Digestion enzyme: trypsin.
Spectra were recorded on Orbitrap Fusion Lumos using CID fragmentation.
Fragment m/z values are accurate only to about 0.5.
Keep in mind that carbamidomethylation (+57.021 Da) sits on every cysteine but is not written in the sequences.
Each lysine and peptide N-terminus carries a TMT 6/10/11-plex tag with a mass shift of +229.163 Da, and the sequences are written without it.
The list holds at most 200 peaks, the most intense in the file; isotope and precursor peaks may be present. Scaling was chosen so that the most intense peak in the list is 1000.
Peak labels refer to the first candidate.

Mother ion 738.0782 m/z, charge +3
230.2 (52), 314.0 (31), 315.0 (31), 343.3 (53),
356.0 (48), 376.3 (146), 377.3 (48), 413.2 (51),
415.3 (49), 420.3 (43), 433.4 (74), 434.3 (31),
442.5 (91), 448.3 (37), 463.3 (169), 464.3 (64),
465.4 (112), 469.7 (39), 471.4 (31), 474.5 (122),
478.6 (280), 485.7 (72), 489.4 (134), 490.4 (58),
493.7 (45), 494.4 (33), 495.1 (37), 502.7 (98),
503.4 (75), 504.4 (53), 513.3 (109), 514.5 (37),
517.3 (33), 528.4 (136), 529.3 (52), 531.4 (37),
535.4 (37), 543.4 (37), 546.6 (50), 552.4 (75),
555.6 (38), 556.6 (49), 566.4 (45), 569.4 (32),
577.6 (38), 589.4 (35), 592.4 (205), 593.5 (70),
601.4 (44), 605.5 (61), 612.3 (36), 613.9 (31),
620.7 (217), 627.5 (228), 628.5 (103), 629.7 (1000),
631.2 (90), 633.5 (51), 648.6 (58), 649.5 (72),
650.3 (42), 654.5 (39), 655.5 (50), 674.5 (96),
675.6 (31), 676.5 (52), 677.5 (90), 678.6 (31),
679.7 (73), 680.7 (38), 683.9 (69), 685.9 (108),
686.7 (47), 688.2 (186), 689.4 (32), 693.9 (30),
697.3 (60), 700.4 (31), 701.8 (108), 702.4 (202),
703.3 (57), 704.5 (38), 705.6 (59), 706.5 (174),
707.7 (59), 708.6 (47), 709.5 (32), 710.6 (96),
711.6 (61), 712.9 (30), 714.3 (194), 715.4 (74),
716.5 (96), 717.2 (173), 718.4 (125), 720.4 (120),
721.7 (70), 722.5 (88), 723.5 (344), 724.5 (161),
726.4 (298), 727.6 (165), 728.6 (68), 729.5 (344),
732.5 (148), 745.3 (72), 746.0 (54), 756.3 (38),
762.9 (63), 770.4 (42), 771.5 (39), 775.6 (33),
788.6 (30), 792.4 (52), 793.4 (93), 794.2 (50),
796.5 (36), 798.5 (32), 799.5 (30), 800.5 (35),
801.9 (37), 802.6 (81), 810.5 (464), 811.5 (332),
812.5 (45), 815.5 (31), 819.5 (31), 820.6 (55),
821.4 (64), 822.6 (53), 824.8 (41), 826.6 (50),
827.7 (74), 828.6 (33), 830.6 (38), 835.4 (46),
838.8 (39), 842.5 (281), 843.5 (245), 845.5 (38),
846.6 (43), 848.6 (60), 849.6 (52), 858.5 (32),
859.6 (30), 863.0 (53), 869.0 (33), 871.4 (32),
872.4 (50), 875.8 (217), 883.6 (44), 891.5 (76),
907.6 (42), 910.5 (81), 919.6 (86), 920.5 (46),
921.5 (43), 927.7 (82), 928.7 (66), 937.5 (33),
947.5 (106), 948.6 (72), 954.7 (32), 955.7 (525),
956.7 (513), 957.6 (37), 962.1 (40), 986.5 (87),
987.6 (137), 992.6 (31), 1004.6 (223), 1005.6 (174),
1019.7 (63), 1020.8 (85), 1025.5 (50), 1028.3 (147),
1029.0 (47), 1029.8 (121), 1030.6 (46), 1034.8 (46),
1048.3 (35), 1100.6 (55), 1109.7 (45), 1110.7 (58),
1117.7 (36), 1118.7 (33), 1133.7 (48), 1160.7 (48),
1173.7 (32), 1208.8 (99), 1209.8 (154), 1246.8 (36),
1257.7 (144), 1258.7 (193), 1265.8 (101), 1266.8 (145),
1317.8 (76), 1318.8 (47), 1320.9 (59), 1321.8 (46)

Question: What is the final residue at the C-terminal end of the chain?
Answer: That is lysine (K).

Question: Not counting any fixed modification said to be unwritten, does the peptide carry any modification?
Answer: No.

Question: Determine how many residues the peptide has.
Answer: It contains 17 residues.

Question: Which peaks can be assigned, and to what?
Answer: y1+ (376.3) | y2+ (463.3) | y3+ (592.4) | y4+ (723.5) | y5+ (810.5) | y6+ (947.5) | y6++ (474.5) | y7+ (1004.6) | y9+ (1160.7) | y10+ (1257.7) | y10++ (629.7) | y11++ (685.9) | b2+ (415.3) | b3+ (528.4) | b4+ (627.5) | b6+ (842.5) | b7+ (955.7) | b9+ (1109.7) | b10+ (1208.8) | b11+ (1265.8) | b15++ (875.8) | y7-H2O+ (986.5) | a7+ (927.7) | y13++ or y5-NH3+ (793.4) | y1+ 13C (377.3) | y2+ 13C (464.3) | b3+ 13C (529.3) | y3+ 13C (593.5) | b4+ 13C (628.5) | y4+ 13C (724.5) | y6+ 13C (948.6) | y7+ 13C (1005.6)

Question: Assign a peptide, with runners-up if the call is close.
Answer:
  GQLVTNLPGVGHSMESK: secure